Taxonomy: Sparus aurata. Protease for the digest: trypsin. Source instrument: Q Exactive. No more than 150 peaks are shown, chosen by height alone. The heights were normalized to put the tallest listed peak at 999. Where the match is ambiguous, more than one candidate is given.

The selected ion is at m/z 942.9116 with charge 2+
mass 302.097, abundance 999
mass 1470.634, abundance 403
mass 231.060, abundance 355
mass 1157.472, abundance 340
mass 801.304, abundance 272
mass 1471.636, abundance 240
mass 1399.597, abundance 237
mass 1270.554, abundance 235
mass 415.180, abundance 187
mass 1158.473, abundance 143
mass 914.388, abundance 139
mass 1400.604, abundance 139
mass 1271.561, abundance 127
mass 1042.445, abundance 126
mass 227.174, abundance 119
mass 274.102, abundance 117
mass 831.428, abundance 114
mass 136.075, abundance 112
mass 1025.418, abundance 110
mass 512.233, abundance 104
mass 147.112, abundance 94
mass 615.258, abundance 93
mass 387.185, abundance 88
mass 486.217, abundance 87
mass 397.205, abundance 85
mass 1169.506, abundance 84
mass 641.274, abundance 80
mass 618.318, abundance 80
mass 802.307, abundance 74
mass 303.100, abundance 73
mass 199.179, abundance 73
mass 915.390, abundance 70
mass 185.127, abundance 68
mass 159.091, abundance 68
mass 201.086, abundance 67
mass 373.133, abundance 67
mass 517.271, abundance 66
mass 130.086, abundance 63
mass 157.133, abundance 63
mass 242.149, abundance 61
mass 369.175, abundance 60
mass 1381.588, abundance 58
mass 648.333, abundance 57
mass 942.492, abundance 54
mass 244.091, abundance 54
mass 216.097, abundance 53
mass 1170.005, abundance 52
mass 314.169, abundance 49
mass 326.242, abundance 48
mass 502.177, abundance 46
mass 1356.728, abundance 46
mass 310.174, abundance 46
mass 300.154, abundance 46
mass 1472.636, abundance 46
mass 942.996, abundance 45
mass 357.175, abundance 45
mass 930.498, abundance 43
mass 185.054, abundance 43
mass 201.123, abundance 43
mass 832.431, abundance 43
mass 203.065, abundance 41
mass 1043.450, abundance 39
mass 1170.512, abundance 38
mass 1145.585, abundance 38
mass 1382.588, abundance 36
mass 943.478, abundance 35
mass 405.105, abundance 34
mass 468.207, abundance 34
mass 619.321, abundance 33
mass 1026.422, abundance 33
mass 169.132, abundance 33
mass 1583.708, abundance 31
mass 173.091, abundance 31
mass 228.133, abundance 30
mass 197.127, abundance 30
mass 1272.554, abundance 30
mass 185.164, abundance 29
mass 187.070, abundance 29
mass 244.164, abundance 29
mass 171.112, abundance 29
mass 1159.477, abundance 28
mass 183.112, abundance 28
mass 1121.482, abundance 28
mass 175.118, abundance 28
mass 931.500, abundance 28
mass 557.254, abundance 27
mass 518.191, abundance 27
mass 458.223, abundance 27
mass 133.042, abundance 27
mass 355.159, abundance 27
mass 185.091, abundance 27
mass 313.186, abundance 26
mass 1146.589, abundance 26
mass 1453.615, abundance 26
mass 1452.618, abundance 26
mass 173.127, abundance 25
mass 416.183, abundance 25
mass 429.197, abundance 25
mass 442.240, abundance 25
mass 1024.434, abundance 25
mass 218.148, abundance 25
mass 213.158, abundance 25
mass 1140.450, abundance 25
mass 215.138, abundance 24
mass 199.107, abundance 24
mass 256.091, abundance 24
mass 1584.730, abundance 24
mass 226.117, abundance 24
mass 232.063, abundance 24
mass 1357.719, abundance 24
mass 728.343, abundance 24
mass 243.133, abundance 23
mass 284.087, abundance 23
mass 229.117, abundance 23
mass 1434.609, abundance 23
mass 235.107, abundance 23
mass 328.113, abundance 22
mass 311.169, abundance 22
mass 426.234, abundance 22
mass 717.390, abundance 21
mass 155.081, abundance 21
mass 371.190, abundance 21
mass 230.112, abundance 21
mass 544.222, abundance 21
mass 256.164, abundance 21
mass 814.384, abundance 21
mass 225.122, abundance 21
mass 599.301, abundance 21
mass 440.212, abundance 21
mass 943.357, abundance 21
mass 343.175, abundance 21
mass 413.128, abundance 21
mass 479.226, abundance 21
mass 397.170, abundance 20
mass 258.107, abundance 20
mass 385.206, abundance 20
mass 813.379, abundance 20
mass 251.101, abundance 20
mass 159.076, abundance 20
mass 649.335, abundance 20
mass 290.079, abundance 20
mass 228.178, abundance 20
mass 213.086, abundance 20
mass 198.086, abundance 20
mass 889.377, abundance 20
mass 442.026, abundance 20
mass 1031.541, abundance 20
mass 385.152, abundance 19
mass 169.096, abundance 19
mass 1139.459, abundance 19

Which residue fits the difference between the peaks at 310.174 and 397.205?
Gap of 87.031 observed, consistent with residue mass 87.032 for serine (S).

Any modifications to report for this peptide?
Yes. What should be reported: carbamidomethylation on C11.

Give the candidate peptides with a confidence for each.
DDAIAELDQLC[Carbamidomethyl]EDSYK
How sure: 0.99
Alternatives: none in contention

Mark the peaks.
147.112 y1 | 310.174 y2 | 397.205 y3 | 512.233 y4 | 641.274 y5 | 801.304 y6 | 914.388 y7 | 1042.445 y8 | 1157.472 y9 | 1270.554 y10 | 1399.597 y11 | 1470.634 y12 | 1583.708 y13 | 231.060 b2 | 302.097 b3 | 415.180 b4 | 486.217 b5 | 615.258 b6 | 728.343 b7 | 130.086 y1-NH3 | 1024.434 y8-H2O | 1025.418 y8-NH3 | 1139.459 y9-H2O | 1140.450 y9-NH3 | 1381.588 y11-H2O | 1452.618 y12-H2O | 1453.615 y12-NH3 | 284.087 b3-H2O | 397.170 b4-H2O | 468.207 b5-H2O | 203.065 a2 | 274.102 a3 | 387.185 a4 | 458.223 a5 | 157.133 AI-CO internal | 159.076 DA-CO internal | 173.091 AE-CO internal | 185.127 AI internal | 187.070 DA internal | 201.086 AE internal | 201.123 LD-CO internal | 215.138 EL-CO internal | 216.097 DQ-CO internal | 225.122 EL-H2O internal | 229.117 LD internal | 242.149 QL internal | 243.133 EL internal | 244.091 DQ internal | 251.101 SY internal | 256.164 AIA internal | 290.079 C[Carbamidomethyl]E internal | 300.154 DAI internal | 314.169 IAE internal | 357.175 LDQ internal | 371.190 DAIA internal | 385.206 AIAE internal | 405.105 C[Carbamidomethyl]ED internal | 429.197 AELD internal | 518.191 LC[Carbamidomethyl]ED internal | 133.042 immonium C(cam) | 136.075 immonium Y | 232.063 b2 isotope | 303.100 b3 isotope | 416.183 b4 isotope | 802.307 y6 isotope | 915.390 y7 isotope | 1026.422 y8-NH3 isotope | 1043.450 y8 isotope | 1158.473 y9 isotope | 1159.477 y9 2nd isotope | 1271.561 y10 isotope | 1272.554 y10 2nd isotope | 1382.588 y11-H2O isotope | 1400.604 y11 isotope | 1471.636 y12 isotope | 1472.636 y12 2nd isotope

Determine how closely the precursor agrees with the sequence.
Calc. m/z 942.9120, error -0.4 ppm.